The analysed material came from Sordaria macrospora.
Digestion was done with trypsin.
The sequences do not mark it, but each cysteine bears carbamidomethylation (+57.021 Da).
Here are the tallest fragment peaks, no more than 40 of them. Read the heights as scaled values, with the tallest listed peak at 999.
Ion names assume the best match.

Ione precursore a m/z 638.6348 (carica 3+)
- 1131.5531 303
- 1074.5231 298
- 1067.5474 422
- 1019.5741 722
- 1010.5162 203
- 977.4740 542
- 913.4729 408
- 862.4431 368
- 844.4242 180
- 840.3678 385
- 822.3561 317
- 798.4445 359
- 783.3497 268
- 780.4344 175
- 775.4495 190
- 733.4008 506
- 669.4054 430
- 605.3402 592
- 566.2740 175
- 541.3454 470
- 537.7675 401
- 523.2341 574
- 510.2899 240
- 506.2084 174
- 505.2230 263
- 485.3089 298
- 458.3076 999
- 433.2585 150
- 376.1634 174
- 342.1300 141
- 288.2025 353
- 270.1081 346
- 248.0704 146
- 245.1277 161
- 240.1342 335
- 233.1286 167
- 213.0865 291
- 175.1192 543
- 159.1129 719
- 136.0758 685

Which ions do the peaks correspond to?
- immonium Y, 136.0758
- y1, 175.1192
- internal PD, 213.0865
- internal FP, 245.1277
- b2, 248.0704
- internal GPD, 270.1081
- y2, 288.2025
- internal PDE, 342.1300
- b3, 376.1634
- y4, 458.3076
- b4-H2O, 505.2230
- b4-NH3, 506.2084
- b4, 523.2341
- y9++, 537.7675
- y5-CH4SO, 541.3454
- y10++, 566.2740
- y5, 605.3402
- y6-CH4SO, 669.4054
- y6, 733.4008
- b6, 783.3497
- y7-CH4SO, 798.4445
- b7-H2O, 822.3561
- b7, 840.3678
- y7-H2O, 844.4242
- y7, 862.4431
- y8-CH4SO, 913.4729
- y8, 977.4740
- y10-CH4SO, 1067.5474
- y9, 1074.5231
- y10, 1131.5531

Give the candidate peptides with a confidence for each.
CSKFPYGPDEQM(ox)GIIR [99%]